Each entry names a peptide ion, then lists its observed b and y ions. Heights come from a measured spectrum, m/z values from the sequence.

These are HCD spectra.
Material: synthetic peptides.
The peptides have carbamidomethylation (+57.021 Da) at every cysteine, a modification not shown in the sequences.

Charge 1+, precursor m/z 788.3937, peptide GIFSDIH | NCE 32
* (156.077 100) y1
* (171.113 7) b2
* (269.161 45) y2
* (318.181 18) b3
* (384.188 11) y3
* (405.213 6) b4
* (471.220 13) y4
* (520.240 26) b5
* (618.288 15) y5
* (633.324 5) b6

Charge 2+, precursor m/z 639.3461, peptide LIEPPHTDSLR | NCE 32
* (175.119 3) y1
* (227.175 19) b2
* (356.218 3) b3
* (364.688 15) y6^2
* (375.235 8) y3
* (413.214 20) y7^2
* (461.741 100) y8^2
* (490.262 3) y4
* (526.262 3) y9^2
* (591.310 8) y5
* (728.369 7) y6
* (825.421 19) y7
* (922.474 36) y8
* (1051.517 11) y9

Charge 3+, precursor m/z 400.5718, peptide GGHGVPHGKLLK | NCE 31
* (115.050 5) b2
* (147.113 87) y1
* (252.109 58) b3
* (253.130 3) b6^2
* (260.197 33) y2
* (279.702 5) y5^2
* (309.131 66) b4
* (321.659 29) b7^2
* (348.232 18) y6^2
* (350.170 11) b8^2
* (373.281 31) y3
* (396.758 88) y7^2
* (408.199 100) b5
* (414.217 58) b9^2
* (470.759 39) b10^2
* (474.803 12) y9^2
* (501.376 9) y4
* (505.252 17) b6
* (527.301 11) b11^2
* (543.333 5) y10^2
* (558.397 93) y5
* (642.311 11) b7
* (695.456 31) y6
* (699.332 10) b8
* (792.509 27) y7
* (827.427 4) b9

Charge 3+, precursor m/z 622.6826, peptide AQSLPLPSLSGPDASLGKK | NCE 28
* (147.113 2) y1
* (200.103 36) b2
* (287.135 18) b3
* (332.229 2) y3
* (400.219 3) b4
* (408.235 4) y8^2
* (436.745 4) y9^2
* (480.261 3) y10^2
* (532.345 2) y5
* (536.803 2) y11^2
* (603.382 5) y6
* (610.356 1) b6
* (628.846 94) y13^2
* (685.388 6) y14^2
* (733.914 100) y15^2
* (790.456 16) y16^2
* (815.462 7) y8
* (833.972 40) y17^2
* (872.484 12) y9
* (959.516 17) y10
* (1072.600 2) y11
* (1159.632 4) y12
* (1256.684 24) y13
* (1466.821 1) y15

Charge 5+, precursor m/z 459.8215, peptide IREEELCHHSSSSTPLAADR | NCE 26
* (175.119 17) y1
* (216.614 3) y4^2
* (290.146 9) y2
* (321.682 7) y6^2
* (361.183 35) y3
* (432.220 100) y4
* (489.221 7) b12^3
* (509.232 3) y14^3
* (518.232 6) b13^3
* (534.251 4) b8^2
* (545.304 13) y5
* (551.914 7) b14^3
* (602.780 5) b9^2
* (642.357 4) y6
* (646.296 5) b10^2
* (657.320 3) b5
* (689.812 3) b11^2
* (733.328 16) b12^2
* (770.404 1) b6
* (776.844 16) b13^2
* (827.368 6) b14^2
* (1067.494 3) b8

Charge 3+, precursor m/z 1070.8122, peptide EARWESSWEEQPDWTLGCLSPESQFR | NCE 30
* (175.119 12) y1
* (322.187 7) y2
* (357.188 5) b3
* (382.190 6) y6^2
* (450.246 5) y3
* (537.278 22) y4
* (543.267 2) b4
* (581.252 4) b9^2
* (645.773 5) b10^2
* (666.321 2) y5
* (672.310 12) b5
* (709.802 2) b11^2
* (758.329 2) b12^2
* (759.342 6) b6
* (763.373 100) y6
* (815.842 2) b13^2
* (846.374 14) b7
* (850.405 89) y7
* (896.920 11) y15^2
* (908.882 4) b14^2
* (959.406 4) b15^2
* (963.489 39) y8
* (1015.948 2) b16^2
* (1032.453 23) b8
* (1123.520 25) y9
* (1161.496 24) b9
* (1180.542 91) y10
* (1290.539 28) b10
* (1293.626 28) y11
* (1394.673 23) y12
* (1418.597 54) b11
* (1580.753 2) y13
* (1792.832 2) y15

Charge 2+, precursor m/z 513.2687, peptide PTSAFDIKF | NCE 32
* (166.086 100) y1
* (199.108 48) b2
* (286.140 14) b3
* (294.181 83) y2
* (357.177 20) b4
* (407.265 33) y3
* (522.292 12) y4
* (619.272 97) b6
* (669.361 10) y5
* (740.398 13) y6
* (827.430 52) y7
* (928.477 60) y8

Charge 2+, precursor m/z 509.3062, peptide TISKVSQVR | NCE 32
* (175.119 6) y1
* (215.139 14) b2
* (274.187 2) y2
* (302.171 3) b3
* (358.724 6) y6^2
* (402.246 31) y3
* (458.782 7) y8^2
* (489.278 27) y4
* (529.334 3) b5
* (588.346 46) y5
* (716.441 16) y6
* (803.473 100) y7

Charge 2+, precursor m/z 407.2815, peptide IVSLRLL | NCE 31
* (213.160 6) b2
* (401.287 3) y3
* (514.371 4) y4
* (569.377 1) b5
* (601.403 100) y5
* (682.461 3) b6
* (700.472 31) y6

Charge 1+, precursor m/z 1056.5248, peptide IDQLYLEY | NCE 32
* (229.118 8) b2
* (311.124 3) y2
* (357.177 100) b3
* (470.261 20) b4
* (633.324 18) b5
* (746.408 3) b6

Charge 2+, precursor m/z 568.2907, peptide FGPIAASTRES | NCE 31
* (205.097 5) b2
* (302.150 11) b3
* (391.194 2) y3
* (415.234 4) b4
* (466.246 52) y9^2
* (486.271 6) b5
* (492.241 5) y4
* (494.757 4) y10^2
* (557.308 2) b6
* (579.273 25) y5
* (650.310 60) y6
* (721.348 100) y7
* (834.432 16) y8
* (931.484 7) y9
* (988.506 8) y10

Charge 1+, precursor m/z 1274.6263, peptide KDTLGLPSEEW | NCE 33
* (205.097 8) y1
* (244.129 33) b2
* (334.140 4) y2
* (345.177 7) b3
* (458.261 9) b4
* (463.182 2) y3
* (515.282 19) b5
* (550.214 3) y4
* (628.366 100) b6
* (647.267 90) y5
* (725.419 6) b7
* (760.351 10) y6
* (812.451 5) b8
* (817.373 3) y7
* (930.457 2) y8
* (941.494 11) b9
* (1031.504 1) y9
* (1070.536 11) b10

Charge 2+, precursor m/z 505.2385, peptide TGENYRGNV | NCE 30
* (118.086 9) y1
* (159.076 79) b2
* (232.129 3) y2
* (288.119 24) b3
* (402.162 4) b4
* (445.252 19) y4
* (446.699 12) b8^2
* (454.715 3) y8^2
* (608.315 42) y5
* (721.326 6) b6
* (722.358 100) y6
* (778.348 5) b7
* (851.401 54) y7
* (892.391 17) b8
* (908.422 61) y8